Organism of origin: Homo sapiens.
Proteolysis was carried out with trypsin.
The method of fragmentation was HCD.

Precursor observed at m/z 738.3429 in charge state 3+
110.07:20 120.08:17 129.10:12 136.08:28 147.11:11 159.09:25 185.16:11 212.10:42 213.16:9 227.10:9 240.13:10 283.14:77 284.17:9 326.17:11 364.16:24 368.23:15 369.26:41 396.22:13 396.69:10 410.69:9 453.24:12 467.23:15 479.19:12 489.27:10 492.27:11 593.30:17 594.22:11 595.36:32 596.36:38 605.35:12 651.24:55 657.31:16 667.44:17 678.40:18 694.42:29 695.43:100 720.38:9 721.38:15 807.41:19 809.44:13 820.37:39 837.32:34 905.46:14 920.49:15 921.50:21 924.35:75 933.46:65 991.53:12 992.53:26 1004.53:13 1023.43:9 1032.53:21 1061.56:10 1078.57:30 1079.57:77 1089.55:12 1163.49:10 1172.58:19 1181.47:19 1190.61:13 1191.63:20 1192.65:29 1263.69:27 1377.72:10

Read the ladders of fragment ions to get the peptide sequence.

Given a precursor m/z of 738.3429 and a charge of 3+, the neutral mass equals 2212.007 Da.

We read the y series from the C-terminus, starting from water plus a proton (19.018):
y1 147.11: +128.09 = K
y3 364.16: +217.05 = a gap that may be C(+57.02) + G (this step gives no order)
y4 479.19: +115.03 = D
y5 594.22: +115.03 = D
y6 651.24: +57.02 = G
y7 837.32: +186.08 = W
y8 924.35: +87.03 = S
y9 1023.43: +99.08 = V
Last y -> MH+ (whole peptide): 1189.58 = a stretch that the mass alone does not identify

From the N-terminus, the b series, with one proton (1.007) as its origin:
b ion 657.31: +656.30 = a stretch that the mass alone does not identify
b ion 820.37: +163.06 = Y
b ion 933.46: +113.09 = L/I
b ion 1032.53: +99.07 = V
b ion 1089.55: +57.02 = G
b ion 1190.61: +101.06 = T

Partial sequence: <gap 656.30>YLVGTVSWGDD<gap 217.05>K. L is written for L/I.

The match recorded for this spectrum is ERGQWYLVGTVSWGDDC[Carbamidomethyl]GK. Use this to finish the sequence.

Gap 656.30 -> ERGQW (656.303)
Gap 217.05 -> C[Carbamidomethyl]G (217.052)
Total: 2212.001 Da calculated, 2212.007 Da from the precursor.

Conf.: 99%
Peak identities: 129.10 y1-H2O | 136.08 imm. Y | 147.11 y1 | 159.09 imm. W | 364.16 y3 | 410.69 b6²⁺ | 467.23 b7²⁺ | 479.19 y4 | 594.22 y5 | 651.24 y6 | 657.31 b5 | 820.37 b6 | 837.32 y7 | 905.46 a7 | 924.35 y8 | 933.46 b7 | 1004.53 a8 | 1023.43 y9 | 1032.53 b8 | 1061.56 a9 | 1089.55 b9 | 1163.49 y11-H2O | 1172.58 b10-H2O | 1181.47 y11 | 1190.61 b10